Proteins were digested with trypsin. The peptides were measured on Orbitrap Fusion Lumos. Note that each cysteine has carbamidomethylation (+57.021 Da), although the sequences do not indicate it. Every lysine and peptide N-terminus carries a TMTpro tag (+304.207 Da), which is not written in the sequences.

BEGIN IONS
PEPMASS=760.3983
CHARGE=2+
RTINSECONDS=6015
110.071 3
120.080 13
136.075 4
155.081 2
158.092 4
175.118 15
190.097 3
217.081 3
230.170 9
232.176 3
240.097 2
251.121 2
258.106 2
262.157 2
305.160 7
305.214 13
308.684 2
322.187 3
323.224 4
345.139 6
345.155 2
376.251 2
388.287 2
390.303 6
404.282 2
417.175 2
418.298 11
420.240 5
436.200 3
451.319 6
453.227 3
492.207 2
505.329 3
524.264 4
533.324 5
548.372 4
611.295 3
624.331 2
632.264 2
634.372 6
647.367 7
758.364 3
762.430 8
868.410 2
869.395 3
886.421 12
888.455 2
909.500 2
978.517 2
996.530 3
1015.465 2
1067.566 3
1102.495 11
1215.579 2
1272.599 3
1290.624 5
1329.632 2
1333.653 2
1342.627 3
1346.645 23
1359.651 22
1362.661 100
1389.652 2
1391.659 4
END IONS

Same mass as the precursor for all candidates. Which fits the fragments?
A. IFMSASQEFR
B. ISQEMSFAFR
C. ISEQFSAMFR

(C)

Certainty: 0.99
Ion assignments: 120.08 -> immonium F; 158.09 -> y1-17; 175.12 -> y1; 305.16 -> y2-17; 305.21 -> intact tag; 322.19 -> y2; 345.14 -> int(SEQ); 390.30 -> a1; 418.30 -> b1; 436.20 -> y3-17; 453.23 -> y3; 492.21 -> int(SEQF); 505.33 -> b2; 524.26 -> y4; 611.30 -> y5; 634.37 -> b3; 758.36 -> y6; 762.43 -> b4; 868.41 -> y7-18; 869.40 -> y7-17; 886.42 -> y7; 909.50 -> b5; 978.52 -> b6-18; 996.53 -> b6; 1015.47 -> y8; 1067.57 -> b7; 1102.50 -> y9